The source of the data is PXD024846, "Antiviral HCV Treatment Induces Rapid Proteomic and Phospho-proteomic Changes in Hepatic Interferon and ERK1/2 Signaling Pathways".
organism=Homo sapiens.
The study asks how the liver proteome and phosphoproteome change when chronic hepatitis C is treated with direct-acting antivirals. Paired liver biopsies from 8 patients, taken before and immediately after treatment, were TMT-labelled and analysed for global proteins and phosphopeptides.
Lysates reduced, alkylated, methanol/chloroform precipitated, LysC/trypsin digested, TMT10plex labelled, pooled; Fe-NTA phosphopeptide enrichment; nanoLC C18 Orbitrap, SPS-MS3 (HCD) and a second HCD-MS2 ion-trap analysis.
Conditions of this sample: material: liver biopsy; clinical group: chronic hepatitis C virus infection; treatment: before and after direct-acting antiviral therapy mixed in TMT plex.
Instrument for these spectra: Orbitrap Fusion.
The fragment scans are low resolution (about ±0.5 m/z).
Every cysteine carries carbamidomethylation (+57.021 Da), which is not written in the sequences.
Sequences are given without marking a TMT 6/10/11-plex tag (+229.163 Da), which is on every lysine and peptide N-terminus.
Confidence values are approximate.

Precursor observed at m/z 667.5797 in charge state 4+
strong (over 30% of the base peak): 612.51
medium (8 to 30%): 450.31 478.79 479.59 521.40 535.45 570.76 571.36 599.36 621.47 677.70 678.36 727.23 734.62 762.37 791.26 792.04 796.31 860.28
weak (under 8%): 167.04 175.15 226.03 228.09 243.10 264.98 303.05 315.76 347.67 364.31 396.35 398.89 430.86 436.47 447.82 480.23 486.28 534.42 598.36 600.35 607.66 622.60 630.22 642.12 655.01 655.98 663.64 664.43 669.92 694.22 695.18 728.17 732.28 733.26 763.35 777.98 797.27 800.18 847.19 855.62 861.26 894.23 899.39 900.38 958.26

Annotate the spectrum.
  175.15 y1 +R
  694.22 y5
  347.67 y5^2
  958.26 y7 +PS(ph)
  486.28 b3 +QGA
  599.36 b4 +I
  762.37 b5 +Y
  899.39 b6 +H
  478.79 b7^2 +G
  535.45 b8^2 +L
  570.76 b9^2 +A
  621.47 b10^2 +T
  678.36 b11^2 +L
  734.62 b12^2 +L
  855.62 b14^2 +NQ
  860.28 y7-H3PO4
  612.51 b10-H2O^2
  450.31 b6^2 or y3
  600.35 b4 M+1
  695.18 y5 M+1
  900.38 b6 M+1

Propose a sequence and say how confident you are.
QGAIYHGLATLLNQPS(ph)PM(ox)M(ox)QR
How sure: 99%